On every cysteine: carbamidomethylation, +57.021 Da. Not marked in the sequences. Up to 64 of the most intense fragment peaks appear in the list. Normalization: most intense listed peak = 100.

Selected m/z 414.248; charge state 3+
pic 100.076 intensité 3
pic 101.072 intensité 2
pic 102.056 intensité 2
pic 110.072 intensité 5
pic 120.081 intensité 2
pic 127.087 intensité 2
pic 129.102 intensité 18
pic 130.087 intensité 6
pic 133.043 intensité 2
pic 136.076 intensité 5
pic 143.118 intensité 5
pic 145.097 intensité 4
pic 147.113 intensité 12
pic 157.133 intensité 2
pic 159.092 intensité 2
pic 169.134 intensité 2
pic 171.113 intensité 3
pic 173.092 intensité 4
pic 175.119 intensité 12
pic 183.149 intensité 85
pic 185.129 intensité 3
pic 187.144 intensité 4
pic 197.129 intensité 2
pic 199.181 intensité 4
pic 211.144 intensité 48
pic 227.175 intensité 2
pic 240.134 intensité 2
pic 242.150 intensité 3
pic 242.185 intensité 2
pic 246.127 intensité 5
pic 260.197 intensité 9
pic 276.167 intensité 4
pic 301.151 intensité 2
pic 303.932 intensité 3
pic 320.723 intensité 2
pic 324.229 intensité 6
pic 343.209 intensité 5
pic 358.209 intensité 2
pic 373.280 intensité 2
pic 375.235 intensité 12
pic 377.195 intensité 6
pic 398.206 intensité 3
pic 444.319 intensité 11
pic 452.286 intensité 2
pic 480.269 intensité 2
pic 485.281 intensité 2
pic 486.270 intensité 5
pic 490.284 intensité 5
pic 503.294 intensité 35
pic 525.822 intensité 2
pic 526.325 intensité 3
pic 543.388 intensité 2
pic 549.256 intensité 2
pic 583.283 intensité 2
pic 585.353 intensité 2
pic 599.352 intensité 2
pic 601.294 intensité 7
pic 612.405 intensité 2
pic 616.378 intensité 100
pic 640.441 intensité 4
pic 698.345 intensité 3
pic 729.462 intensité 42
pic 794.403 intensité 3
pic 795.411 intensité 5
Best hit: ATQKGDPVAILK 90%
Mods: none
Molecular formula: C55H97N15O17
Theoretical neutral mass: 1239.7187 Da
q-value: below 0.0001
Protein: Ribosome-binding protein 1 (Rrbp1, Q99PL5)
Location: 891-902
Neutral mass: 1239.722 Da
Order not shown by the fragments: K4-G5
Assignments:
imm(Q): 101.07
y1-H2O: 129.10
y1-NH3: 130.09
a2: 145.10
y1: 147.11
b2: 173.09
y3^2: 187.14
y2-H2O: 242.19
y2: 260.20
b3: 301.15
y6^2: 320.72
y3: 373.28
y4: 444.32
b5: 486.27
y10-H2O^2: 525.82
y10-H2O^2 isotope: 526.33
y5: 543.39
b6-H2O: 583.28
y11^2: 585.35
b6: 601.29
y6: 640.44
b7: 698.35

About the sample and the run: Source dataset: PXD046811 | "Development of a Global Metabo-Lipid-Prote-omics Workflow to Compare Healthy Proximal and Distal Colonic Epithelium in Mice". This one is from Mus musculus. Conditions of this sample: genotype: wild type; health: healthy. The proteins were cleaved with trypsin. Spectra were acquired by HCD fragmentation; the instrument was Q Exactive HF-X.